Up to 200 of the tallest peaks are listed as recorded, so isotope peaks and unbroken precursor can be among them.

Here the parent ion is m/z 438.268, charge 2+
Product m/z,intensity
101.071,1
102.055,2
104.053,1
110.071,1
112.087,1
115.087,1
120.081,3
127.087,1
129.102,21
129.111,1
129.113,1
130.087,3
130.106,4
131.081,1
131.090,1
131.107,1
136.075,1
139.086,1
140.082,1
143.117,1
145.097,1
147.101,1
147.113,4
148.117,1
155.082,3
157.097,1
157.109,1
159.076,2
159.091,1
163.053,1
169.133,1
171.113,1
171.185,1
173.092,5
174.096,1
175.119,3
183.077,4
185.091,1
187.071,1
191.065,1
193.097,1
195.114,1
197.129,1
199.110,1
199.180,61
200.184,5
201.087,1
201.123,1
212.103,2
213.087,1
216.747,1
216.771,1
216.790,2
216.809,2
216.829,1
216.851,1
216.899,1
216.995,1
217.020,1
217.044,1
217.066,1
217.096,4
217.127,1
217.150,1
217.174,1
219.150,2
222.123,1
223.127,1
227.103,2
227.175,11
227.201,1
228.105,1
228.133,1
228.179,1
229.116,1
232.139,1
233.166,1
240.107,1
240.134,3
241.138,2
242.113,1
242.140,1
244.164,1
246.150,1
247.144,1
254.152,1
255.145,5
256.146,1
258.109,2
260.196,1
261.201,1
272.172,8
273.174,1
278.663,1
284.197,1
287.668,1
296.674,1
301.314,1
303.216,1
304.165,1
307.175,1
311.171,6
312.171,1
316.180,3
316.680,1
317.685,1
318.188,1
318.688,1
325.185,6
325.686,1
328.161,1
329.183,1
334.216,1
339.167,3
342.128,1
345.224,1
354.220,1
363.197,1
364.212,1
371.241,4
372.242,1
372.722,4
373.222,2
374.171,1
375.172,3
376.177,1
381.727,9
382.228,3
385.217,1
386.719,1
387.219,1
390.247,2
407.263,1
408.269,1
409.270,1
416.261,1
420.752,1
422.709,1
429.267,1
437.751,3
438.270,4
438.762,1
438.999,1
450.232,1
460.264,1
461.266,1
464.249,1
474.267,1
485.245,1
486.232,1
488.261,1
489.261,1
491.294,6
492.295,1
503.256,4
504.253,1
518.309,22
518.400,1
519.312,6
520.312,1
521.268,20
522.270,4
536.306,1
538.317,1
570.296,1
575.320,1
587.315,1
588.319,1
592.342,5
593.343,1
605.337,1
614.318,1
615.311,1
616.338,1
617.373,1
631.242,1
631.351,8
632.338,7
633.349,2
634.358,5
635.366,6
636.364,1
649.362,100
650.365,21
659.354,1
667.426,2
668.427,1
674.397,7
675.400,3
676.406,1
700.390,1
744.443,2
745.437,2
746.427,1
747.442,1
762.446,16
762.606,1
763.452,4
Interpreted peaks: y1 +K = 147.113, y2 +R = 303.216, y3 +S = 390.247, y4 +T = 491.294, y4^2 = 246.150, y5 +T = 592.342, y5^2 = 296.674, y6 +G = 649.362, y6^2 = 325.185, y7 +I = 762.446, y7^2 = 381.727, b2 +II = 227.175, b3 +G = 284.197, y1-18 = 129.102, y1-17 = 130.087, y4-17 = 474.267, y5-17 = 575.320, y5-18^2 = 287.668, y6-18 = 631.351, y6-17 = 632.338, y6-18^2 = 316.180, y7-18 = 744.443, y7-18^2 = 372.722, a2 = 199.180, p-18^2 = 429.267, p^2 = 438.270, internal-GT-28 = 131.081, internal-IG-28 = 143.117, internal-GT = 159.076, internal-IG = 171.113, imm R-17 = 112.087, imm R = 129.113, y1-17 isotope = 131.090, y1 isotope = 148.117, a2 isotope = 200.184, y6-18^2 isotope = 316.680, y6^2 isotope = 325.686, y7-18^2 isotope = 373.222, y7^2 isotope = 382.228, y4 isotope = 492.295, y5 isotope = 593.343, y6 isotope = 650.365, y7 isotope = 763.452
Suggested sequence: IIGTTSRK
Est. probability: 99%
Mods: none; Chemical formula: C37H70N12O12; Theoretical neutral mass: 874.5236 Da; Matched intensity: 58%; Bonds covered: 7 of 7; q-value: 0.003; Organism: Mus musculus; Peptide ends: one end was not made by the enzyme

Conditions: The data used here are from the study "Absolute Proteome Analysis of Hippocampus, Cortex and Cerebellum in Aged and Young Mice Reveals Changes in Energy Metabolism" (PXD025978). Organism of origin: Mus musculus. The sample: strain: C57BL/10J; extract: SDS lysate, MED FASP LysC and trypsin digest. The protein sample was treated with trypsin for digestion. Acquisition: HCD on Q Exactive HF.